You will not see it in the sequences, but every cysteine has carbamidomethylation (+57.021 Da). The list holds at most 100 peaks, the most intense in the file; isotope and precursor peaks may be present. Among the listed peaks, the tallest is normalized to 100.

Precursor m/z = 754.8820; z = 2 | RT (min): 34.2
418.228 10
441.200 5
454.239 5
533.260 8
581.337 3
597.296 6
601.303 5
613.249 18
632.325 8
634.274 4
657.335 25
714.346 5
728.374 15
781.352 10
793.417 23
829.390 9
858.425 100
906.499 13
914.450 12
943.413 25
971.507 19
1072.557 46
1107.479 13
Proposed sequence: YSSVTLPEVDGDVK (90%)
Calculated mass: 1507.7406 Da; Precursor mass error: +5.9 ppm; Intensity explained: 55%
Annotated peaks: 418.23 y4, 533.26 y5, 632.33 y6, 858.43 y8, 971.51 y9, 1072.56 y10, 441.20 int. PEVD, 613.25 int. PEVDGD

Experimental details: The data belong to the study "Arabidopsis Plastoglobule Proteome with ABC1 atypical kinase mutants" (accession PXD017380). Organism: Arabidopsis thaliana. Sample details: strain: Col-0; time: 2.5 weeks growth; medium: soil, 16 hour photoperiod. Digestion of the proteins employed trypsin. MS/MS acquired on Q Exactive.